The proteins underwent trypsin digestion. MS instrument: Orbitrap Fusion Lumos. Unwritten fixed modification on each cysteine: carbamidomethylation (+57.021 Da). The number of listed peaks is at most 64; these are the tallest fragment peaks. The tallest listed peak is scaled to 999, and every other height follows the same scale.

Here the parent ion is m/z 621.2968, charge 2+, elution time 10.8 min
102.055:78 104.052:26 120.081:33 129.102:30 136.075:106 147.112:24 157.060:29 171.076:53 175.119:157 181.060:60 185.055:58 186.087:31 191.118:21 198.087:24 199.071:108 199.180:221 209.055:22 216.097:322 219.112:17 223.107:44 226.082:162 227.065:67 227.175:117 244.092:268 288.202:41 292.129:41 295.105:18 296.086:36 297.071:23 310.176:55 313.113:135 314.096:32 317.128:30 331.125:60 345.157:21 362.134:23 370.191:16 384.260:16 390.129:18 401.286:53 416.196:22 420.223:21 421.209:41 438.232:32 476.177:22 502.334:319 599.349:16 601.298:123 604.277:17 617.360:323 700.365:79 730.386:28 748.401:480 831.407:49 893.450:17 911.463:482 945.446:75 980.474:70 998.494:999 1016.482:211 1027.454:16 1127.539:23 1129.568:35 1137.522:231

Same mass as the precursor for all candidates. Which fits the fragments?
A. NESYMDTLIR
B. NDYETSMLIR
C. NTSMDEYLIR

Final answer: A, NESYMDTLIR.

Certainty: 99%
Fragment annotation: 175.119 [y(1)]; 288.202 [y(2)]; 401.286 [y(3)]; 502.334 [y(4)]; 617.360 [y(5)]; 748.401 [y(6)]; 911.463 [y(7)]; 998.494 [y(8)]; 1127.539 [y(9)]; 244.092 [b(2)]; 331.125 [b(3)]; 384.260 [y(3)-17]; 599.349 [y(5)-18]; 730.386 [y(6)-18]; 893.450 [y(7)-18]; 226.082 [b(2)-18]; 227.065 [b(2)-17]; 313.113 [b(3)-18]; 314.096 [b(3)-17]; 476.177 [b(4)-18]; 216.097 [a(2)]; 199.180 [internal LI-28]; 227.175 [internal LI]; 102.055 [E immonium]; 104.052 [M immonium]; 136.075 [Y immonium]